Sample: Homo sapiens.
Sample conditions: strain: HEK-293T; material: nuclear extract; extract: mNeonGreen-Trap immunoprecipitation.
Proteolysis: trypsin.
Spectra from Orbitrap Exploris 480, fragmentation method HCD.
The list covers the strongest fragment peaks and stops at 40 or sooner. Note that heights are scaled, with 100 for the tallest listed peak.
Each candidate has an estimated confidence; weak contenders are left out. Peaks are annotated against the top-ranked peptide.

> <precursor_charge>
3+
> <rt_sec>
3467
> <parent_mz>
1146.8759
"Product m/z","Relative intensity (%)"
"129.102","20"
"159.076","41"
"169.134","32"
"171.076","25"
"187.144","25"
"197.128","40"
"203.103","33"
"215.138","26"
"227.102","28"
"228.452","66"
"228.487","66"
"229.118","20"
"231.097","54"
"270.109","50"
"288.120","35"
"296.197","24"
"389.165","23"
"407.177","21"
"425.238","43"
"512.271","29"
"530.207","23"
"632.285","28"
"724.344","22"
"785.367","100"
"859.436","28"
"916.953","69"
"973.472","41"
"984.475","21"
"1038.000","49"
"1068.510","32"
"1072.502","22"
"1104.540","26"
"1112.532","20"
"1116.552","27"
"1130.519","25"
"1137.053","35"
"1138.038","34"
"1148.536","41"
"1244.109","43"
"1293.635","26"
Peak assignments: 916.953 = b17 2+, 231.097 = TE internal, 1038.000 = b19 2+, 425.238 = EPVV internal, 1244.109 = b23 2+, 973.472 = b18 2+, 1148.536 = y11, 159.076 = y2-H2O, 197.128 = b2-H2O, 1137.053 = b21-H2O 2+, 288.120 = y3-H2O, 203.103 = TE-CO internal, 512.271 = PVVES internal, 632.285 = b6, 859.436 = b16 2+, 227.102 = EP internal, 1116.552 = b10, 1293.635 = b24 2+, 215.138 = b2, 187.144 = a2, 1130.519 = y11-H2O, 296.197 = PVV internal, 389.165 = y4-H2O, 1072.502 = b20-H2O 2+, 407.177 = y4, 229.118 = DI internal
Hits:
1. LTSSNEINKEKSDTVADIESEPVVESTETEGT - 0.90
Mods: none
Elemental formula: C141H232N36O63
Monoisotopic mass: 3437.6057 Da
Error: +0.1 ppm
Share of listed intensity explained: 62%
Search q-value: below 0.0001